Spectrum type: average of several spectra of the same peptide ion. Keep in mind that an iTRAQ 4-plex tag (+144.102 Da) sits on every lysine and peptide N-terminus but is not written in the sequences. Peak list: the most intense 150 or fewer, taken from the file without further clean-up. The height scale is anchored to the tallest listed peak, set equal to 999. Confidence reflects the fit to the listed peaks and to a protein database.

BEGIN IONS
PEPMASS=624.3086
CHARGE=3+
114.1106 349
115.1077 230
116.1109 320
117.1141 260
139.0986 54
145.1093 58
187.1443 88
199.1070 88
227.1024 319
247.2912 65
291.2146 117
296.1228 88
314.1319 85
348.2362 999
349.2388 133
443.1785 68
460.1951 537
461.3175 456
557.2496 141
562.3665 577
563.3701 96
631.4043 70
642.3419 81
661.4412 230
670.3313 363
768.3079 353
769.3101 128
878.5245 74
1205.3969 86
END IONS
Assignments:
* 114.1106 = reporter ion
* 115.1077 = reporter ion
* 116.1109 = reporter ion
* 117.1141 = reporter ion
* 145.1093 = whole tag
* 199.1070 = internal-PE-CO
* 227.1024 = internal-PE
* 291.2146 = y1
* 296.1228 = internal-PES-H2O
* 314.1319 = internal-PES
* 348.2362 = y2
* 349.2388 = y2 13C
* 443.1785 = internal-PESE
* 460.1951 = b3-H3PO4
* 461.3175 = y3
* 557.2496 = b4-H3PO4
* 562.3665 = y4
* 563.3701 = y4 13C
* 661.4412 = y5
* 670.3313 = b5-H3PO4
* 768.3079 = b5
* 769.3101 = b5 13C
Sequence: DMS(+79.97)PLPESEVTLGK
Estimated probability: 99%
Mods: phosphorylation on S3
Molecular formula: C72[13C]6H132N17[15N]2O29PS
Theoretical neutral mass: 1869.9039 Da
Cleavages seen: 6 of 13
Species: Mus musculus
Order taken from the database: D1-L5, P6-E9

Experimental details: The sample comes from Mus musculus. The fragments were produced by HCD.